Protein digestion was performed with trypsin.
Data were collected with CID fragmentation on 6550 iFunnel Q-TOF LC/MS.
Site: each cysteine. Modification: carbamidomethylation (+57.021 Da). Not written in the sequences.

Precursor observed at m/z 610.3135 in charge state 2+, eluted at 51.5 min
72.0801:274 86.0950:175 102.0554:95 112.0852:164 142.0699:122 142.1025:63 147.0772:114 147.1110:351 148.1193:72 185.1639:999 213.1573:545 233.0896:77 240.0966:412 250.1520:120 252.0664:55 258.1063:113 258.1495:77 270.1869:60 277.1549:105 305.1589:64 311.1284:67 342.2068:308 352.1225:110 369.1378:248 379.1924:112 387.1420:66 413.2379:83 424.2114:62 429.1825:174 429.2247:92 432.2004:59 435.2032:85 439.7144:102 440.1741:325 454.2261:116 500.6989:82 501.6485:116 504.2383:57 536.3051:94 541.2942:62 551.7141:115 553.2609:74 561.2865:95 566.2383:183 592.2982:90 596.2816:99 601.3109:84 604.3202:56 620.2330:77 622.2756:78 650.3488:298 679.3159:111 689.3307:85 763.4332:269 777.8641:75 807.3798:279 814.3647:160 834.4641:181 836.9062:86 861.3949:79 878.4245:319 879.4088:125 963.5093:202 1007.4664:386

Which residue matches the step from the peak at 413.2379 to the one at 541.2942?
For a gap of 128.0563, the match is glutamine (Q), with residue mass 128.0586.

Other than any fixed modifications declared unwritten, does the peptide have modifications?
No modifications to list.

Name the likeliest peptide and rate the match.
VLEAQIMMER (0.99)

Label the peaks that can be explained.
185.1639: a(2)
213.1573: b(2)
1007.4664: y(8)
878.4245: y(7)
342.2068: b(3)
807.3798: y(6)
72.0801: imm V
566.2383: y(4)
86.0950: imm L/I
112.0852: imm R-NH3
679.3159: y(5)
439.7144: y(7)++
102.0554: imm E
435.2032: y(3)
601.3109: parent-H2O++
413.2379: b(4)
861.3949: y(7)-NH3
541.2942: b(5)
504.2383: y(8)++
Probably mixed in: EQEAINFLEK (2+), giving y(1) 147.1110, b(2) 258.1063, y(4) 536.3051, y(5) 650.3488, y(6) 763.4332, y(7) 834.4641, y(8) 963.5093